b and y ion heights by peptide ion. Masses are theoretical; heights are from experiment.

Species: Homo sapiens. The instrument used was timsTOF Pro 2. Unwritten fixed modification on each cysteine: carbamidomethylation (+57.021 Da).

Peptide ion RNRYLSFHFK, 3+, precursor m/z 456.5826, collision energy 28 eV
294.181=28.05% (y2)
395.720=5.51% (b6 2+)
427.252=22.55% (b3)
431.240=17.75% (y3)
469.254=41.24% (b7 2+)
537.783=100.00% (b8 2+)
578.309=23.02% (y4)
590.316=17.98% (b4)
606.320=31.67% (y9 2+)
611.317=13.18% (b9 2+)
665.341=23.50% (y5)
703.400=2.16% (b5)
790.432=13.67% (b6)
937.500=25.66% (b7)
1074.559=20.39% (b8)

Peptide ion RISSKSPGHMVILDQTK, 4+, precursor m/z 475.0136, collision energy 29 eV
270.192=52.69% (b2)
330.195=95.95% (b6 2+)
357.224=64.21% (b3)
376.219=89.21% (y3)
444.257=83.11% (b4)
475.762=100.00% (b9 2+)
491.246=76.37% (y4)
541.282=61.47% (b10 2+)
572.351=45.95% (b5)
590.816=89.21% (b11 2+)
604.330=45.26% (y5)
619.832=89.84% (y11 2+)
659.383=41.21% (b6)
663.348=80.42% (y12 2+)
717.414=91.21% (y6)
813.458=50.68% (b8)
816.483=61.47% (y7)
947.523=54.05% (y8)
950.517=35.13% (b9)

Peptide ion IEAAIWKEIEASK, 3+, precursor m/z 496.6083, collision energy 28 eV
243.134=77.20% (b2)
385.208=79.39% (b4)
495.766=73.54% (y8 2+)
547.309=72.07% (y5)
552.308=69.87% (y9 2+)
587.827=100.00% (y10 2+)
623.346=85.30% (y11 2+)
676.351=86.04% (y6)
687.867=87.50% (y12 2+)
804.446=71.34% (y7)
941.509=68.36% (b8)
990.525=88.96% (y8)

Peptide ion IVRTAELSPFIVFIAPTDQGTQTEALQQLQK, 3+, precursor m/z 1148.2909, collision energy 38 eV
275.171=59.03% (y2)
388.255=48.02% (y3)
516.314=38.57% (y4)
614.358=69.29% (b11 2+)
644.373=61.43% (y5)
663.893=81.88% (b12 2+)
736.889=7.87% (y13 2+)
737.427=75.59% (b13 2+)
757.457=77.15% (y6)
783.472=51.17% (b7)
793.969=47.24% (b14 2+)
828.494=35.42% (y7)
829.487=100.00% (b15 2+)
893.453=76.37% (y16 2+)
928.971=90.53% (y17 2+)
985.513=70.85% (y18 2+)
986.051=7.87% (b18 2+)
1050.080=52.73% (b19 2+)
1059.047=43.31% (y19 2+)
1108.582=62.99% (y20 2+)
1129.115=70.85% (b21 2+)
1165.124=62.21% (y21 2+)
1186.643=47.24% (y10)
1193.144=39.38% (b22 2+)
1330.700=70.07% (y24 2+)
1343.708=88.18% (b25 2+)
1344.712=49.61% (y12)
1400.250=62.21% (b26 2+)
1528.309=41.72% (b28 2+)
1584.851=58.25% (b29 2+)
1648.880=70.85% (b30 2+)

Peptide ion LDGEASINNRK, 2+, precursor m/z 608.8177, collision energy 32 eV
286.140=36.33% (b3)
303.214=39.70% (y2)
415.182=30.71% (b4)
417.257=54.69% (y3)
486.219=30.35% (b5)
531.300=26.22% (y4)
573.251=59.57% (b6)
644.384=39.33% (y5)
686.336=24.72% (b7)
731.416=38.94% (y6)
802.453=100.00% (y7)
931.496=25.46% (y8)
988.517=31.08% (y9)
1103.544=34.45% (y10)

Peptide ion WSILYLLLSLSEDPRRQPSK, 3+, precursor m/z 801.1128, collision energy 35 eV
274.119=54.05% (b2)
387.203=81.35% (b3)
459.256=29.20% (y4)
492.273=78.27% (y8 2+)
500.287=63.33% (b4)
600.310=54.05% (y10 2+)
663.350=42.85% (b5)
700.368=80.13% (y12 2+)
756.910=73.93% (y13 2+)
776.434=39.75% (b6)
813.452=100.00% (y14 2+)
868.511=45.97% (y7)
869.994=89.45% (y15 2+)
889.518=61.47% (b7)
951.526=83.84% (y16 2+)
1008.068=73.29% (y17 2+)
1064.610=95.02% (y18 2+)
1108.126=22.99% (y19 2+)

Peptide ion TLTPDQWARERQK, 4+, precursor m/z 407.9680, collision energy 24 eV
316.187=36.16% (b3)
413.239=27.69% (b4)
487.270=61.91% (y7 2+)
528.266=53.08% (b5)
551.299=38.45% (y8 2+)
560.315=46.53% (y4)
599.796=40.77% (b10 2+)
608.813=100.00% (y9 2+)
657.339=89.99% (y10 2+)
787.453=30.00% (y6)

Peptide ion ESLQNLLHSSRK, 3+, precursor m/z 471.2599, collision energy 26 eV
307.672=71.78% (y5 2+)
364.214=79.64% (y6 2+)
390.246=8.33% (y3)
420.756=32.86% (y7 2+)
477.278=100.00% (y4)
477.778=48.14% (y8 2+)
541.807=57.86% (y9 2+)
598.349=21.30% (y10 2+)
614.337=66.21% (y5)
641.865=90.28% (y11 2+)
727.421=36.57% (y6)
840.505=23.61% (y7)
954.548=4.17% (y8)
1082.607=21.30% (y9)

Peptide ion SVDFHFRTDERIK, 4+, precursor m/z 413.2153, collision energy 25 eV
532.796=82.03% (y8 2+)
545.341=25.51% (y4)
601.325=52.29% (y9 2+)
660.367=34.30% (y5)
674.860=65.28% (y10 2+)
732.373=100.00% (y11 2+)
761.415=38.92% (y6)

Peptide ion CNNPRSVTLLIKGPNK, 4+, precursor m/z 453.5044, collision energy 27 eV
261.156=20.59% (y2)
275.081=43.95% (b2)
328.708=28.25% (y6 2+)
358.208=18.47% (y3)
365.158=14.65% (b6 2+)
385.250=26.95% (y7 2+)
389.124=31.64% (b3)
414.693=31.42% (b7 2+)
415.230=100.00% (y4)
441.792=22.08% (y8 2+)
465.217=21.86% (b8 2+)
492.316=31.84% (y9 2+)
543.325=33.54% (y5)
578.301=22.92% (b10 2+)
585.366=25.90% (y11 2+)
642.278=26.76% (b5)
656.409=63.67% (y6)
711.943=20.80% (y13 2+)
729.310=35.03% (b6)
768.965=6.37% (y14 2+)
769.493=44.17% (y7)
828.378=22.51% (b7)
882.577=12.95% (y8)
929.426=50.34% (b8)
983.625=15.71% (y9)
1042.510=20.17% (b9)
1082.693=2.12% (y10)
1155.594=9.98% (b10)
1268.678=16.77% (b11)